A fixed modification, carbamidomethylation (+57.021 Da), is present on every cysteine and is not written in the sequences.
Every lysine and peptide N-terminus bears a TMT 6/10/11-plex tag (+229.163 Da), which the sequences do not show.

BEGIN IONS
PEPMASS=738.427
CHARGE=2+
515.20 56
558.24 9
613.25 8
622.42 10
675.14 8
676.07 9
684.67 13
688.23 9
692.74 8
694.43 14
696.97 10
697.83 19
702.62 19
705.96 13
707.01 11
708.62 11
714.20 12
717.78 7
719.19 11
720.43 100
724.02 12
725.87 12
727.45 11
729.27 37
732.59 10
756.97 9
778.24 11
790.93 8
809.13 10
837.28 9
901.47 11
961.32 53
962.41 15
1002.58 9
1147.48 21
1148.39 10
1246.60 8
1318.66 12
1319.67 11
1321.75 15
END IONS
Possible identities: unidentified
Observed mass: 1474.839 Da

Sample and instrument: The sample material stems from Saccharomyces cerevisiae. Conditions of this sample: run type: fraction series; method: TMT 2-plex, multinotch SPS-MS3, Orbitrap Fusion; fraction: fraction 2. The fragment scans are low resolution (about ±0.5 m/z).